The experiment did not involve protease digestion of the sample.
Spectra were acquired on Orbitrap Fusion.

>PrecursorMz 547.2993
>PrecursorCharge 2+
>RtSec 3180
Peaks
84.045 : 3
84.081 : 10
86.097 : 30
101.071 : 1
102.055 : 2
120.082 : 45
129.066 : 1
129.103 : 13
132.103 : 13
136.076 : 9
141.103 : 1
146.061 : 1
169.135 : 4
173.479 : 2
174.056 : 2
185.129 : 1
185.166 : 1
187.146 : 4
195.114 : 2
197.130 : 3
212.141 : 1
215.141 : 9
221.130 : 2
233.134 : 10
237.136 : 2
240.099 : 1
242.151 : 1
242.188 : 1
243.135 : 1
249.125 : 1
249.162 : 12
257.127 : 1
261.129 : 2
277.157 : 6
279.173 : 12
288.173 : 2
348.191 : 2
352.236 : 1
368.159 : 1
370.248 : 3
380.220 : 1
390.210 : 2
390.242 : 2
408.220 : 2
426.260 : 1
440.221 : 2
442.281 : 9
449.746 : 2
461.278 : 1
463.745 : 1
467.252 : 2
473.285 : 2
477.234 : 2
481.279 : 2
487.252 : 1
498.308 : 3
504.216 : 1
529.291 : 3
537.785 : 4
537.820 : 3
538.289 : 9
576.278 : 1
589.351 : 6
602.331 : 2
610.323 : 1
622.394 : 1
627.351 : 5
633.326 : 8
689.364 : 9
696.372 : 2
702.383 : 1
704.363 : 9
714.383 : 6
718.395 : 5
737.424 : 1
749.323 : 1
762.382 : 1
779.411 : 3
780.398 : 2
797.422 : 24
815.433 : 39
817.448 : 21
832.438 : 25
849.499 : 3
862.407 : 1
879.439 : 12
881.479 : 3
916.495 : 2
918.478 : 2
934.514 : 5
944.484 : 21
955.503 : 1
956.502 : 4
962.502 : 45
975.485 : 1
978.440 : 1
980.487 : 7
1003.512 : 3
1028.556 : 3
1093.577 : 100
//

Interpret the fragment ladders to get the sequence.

A precursor at m/z 547.2993 with charge 2+ means a neutral mass of 1092.584 Da.

Reading the y ions from the C-terminus, with water plus a proton (19.018) as the start:
y1 132.103: +113.085 = L/I
y2 279.173: +147.070 = F
y3 380.220: +101.047 = T
y4 467.252: +87.032 = S
Step from the final y ion to the whole peptide (MH+): 626.34 = unidentified residues

b series, read from the N-terminus, beginning at a proton (1.007):
b2 242.188: +241.181 = possibly K + L/I
b3 370.248: +128.060 = Q
b4 498.308: +128.060 = Q
b5 627.351: +129.043 = E
b6 714.383: +87.032 = S
b7 815.433: +101.050 = T
b8 962.502: +147.069 = F
Step from the last b ion to MH+ less water: 113.08 = L/I

Partial sequence: <241.181>QQESTFL. Any L could be I.

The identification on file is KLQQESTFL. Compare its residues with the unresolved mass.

KL accounts for the 241.181 gap (calc. 241.179).
The whole peptide comes to 1092.582 Da, against 1092.584 measured.

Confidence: high
Annotated peaks: {"imm E-H2O": 84.05, "imm K-NH3": 84.08, "imm L/I": 86.10, "imm Q": 101.07, "imm E": 102.06, "imm F": 120.08, "y(1)": 132.10, "b(2)": 242.19, "y(2)": 279.17, "b(3)-H2O": 352.24, "b(3)": 370.25, "y(3)": 380.22, "b(7)^2": 408.22, "y(4)": 467.25, "b(4)-NH3": 481.28, "b(4)": 498.31, "b(5)-NH3": 610.32, "b(5)": 627.35, "b(6)-H2O": 696.37, "b(6)": 714.38, "b(7)-H2O": 797.42, "b(7)": 815.43, "b(8)-H2O": 944.48, "b(8)": 962.50}